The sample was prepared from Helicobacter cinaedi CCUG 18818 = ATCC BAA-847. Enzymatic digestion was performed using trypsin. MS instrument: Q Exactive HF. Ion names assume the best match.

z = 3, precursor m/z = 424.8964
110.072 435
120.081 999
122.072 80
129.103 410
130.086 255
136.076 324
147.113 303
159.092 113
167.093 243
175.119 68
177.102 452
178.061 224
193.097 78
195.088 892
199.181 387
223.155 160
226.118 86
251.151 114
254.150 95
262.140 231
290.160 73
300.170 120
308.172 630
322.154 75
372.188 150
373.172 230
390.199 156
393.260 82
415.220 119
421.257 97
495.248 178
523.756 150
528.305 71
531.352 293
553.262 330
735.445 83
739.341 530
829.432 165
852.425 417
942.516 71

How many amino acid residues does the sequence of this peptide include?
10 residues long.

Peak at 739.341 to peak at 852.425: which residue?
They sit 113.084 apart, and that matches leucine or isoleucine (L/I) (residue mass 113.084).

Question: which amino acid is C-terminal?
K (lysine).

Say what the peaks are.
- y1, 147.113
- y2, 262.140
- y3, 390.199
- y4, 553.262
- y5, 739.341
- y6, 852.425
- y7++, 495.248
- y8++, 523.756
- b4, 421.257
- y1-H2O, 129.103
- y1-NH3, 130.086
- y3-H2O, 372.188
- y3-NH3, 373.172
- a2, 199.181
- a4, 393.260
- int(GH-CO), 167.093
- int(GH), 195.088
- int(HI-CO), 223.155
- int(HI), 251.151
- int(IW), 300.170
- int(IGH), 308.172
- immonium H, 110.072
- immonium Y, 136.076
- immonium W, 159.092

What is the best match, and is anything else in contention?
1. LIGHIWYQDK 99%

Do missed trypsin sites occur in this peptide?
None were missed.

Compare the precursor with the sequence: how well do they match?
Compared with the calculated m/z (424.8960), the error amounts to +0.9 ppm.